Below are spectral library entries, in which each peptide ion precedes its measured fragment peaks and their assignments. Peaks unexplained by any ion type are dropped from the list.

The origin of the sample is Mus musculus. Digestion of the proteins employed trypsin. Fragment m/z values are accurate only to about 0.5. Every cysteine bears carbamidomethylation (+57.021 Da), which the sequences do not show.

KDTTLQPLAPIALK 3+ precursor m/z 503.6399
129.09 / 51 y(1)-18
147.11 / 26 y(1)
244.18 / 27 b(2)
271.21 / 24 y(5)^2 or b(5)-18^2
331.26 / 31 y(3)
345.07 / 51 b(3)
411.69 / 25 y(8)^2
428.32 / 30 b(4)-18
446.30 / 41 b(4)
485.17 / 19 b(9)^2
523.35 / 18 y(5)-18 or y(10)-18^2
541.45 / 100 y(5)
542.47 / 27 y(5) isotope
559.35 / 44 b(5)
612.43 / 49 y(6)
613.40 / 21 y(6) isotope
670.44 / 18 b(6)-17
687.42 / 39 b(6)
725.54 / 25 y(7)
822.62 / 68 y(8)
823.58 / 38 y(8) isotope
Confidence: high

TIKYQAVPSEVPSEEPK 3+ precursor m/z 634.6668
187.18 / 50 a(2)
226.17 / 22 y(2)-18
244.15 / 52 y(2)
343.64 / 25 y(6)^2
599.45 / 21 y(11)^2
600.30 / 22 b(11)-17^2 or b(11)-18^2
686.40 / 100 y(6)
705.39 / 49 b(6)
785.29 / 29 y(7)
804.55 / 24 b(7)
1001.54 / 33 y(9)
1098.58 / 71 y(10)
1099.51 / 31 y(10) isotope
Confidence: high